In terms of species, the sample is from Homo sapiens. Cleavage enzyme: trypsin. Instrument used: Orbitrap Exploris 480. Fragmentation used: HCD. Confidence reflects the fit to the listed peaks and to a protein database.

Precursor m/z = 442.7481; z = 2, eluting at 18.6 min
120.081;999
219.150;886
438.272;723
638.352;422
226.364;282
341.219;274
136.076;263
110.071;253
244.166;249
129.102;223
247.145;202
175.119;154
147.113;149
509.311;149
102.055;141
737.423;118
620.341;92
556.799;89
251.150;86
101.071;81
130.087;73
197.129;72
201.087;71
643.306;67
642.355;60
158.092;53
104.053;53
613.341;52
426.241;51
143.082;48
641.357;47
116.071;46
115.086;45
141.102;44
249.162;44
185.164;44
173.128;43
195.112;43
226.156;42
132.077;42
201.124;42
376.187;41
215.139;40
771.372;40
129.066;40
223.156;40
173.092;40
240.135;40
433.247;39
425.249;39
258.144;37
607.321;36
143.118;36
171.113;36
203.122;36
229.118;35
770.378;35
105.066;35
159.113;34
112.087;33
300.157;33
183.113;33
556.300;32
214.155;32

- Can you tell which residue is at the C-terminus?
  Residue: lysine (K).

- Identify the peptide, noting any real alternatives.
  FVEAPPPK (confidence 0.99)

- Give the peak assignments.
  102.055 Imm-E | 120.081 Imm-F | 129.102 y1-H2O | 130.087 y1-NH3 | 147.113 y1 | 173.092 int. EA-CO | 195.112 int. PP | 201.087 int. EA | 201.124 int. VE-CO | 219.150 a2 | 226.156 y2-H2O | 229.118 int. VE | 244.166 y2 | 247.145 b2 | 300.157 int. VEA | 341.219 y3 | 376.187 b3 | 438.272 y4 | 509.311 y5 | 620.341 y6-H2O | 638.352 y6 | 737.423 y7

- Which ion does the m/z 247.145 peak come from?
  Assignment for m/z 247.145: b2, i.e. the first 2 residues (FV), charge 1+.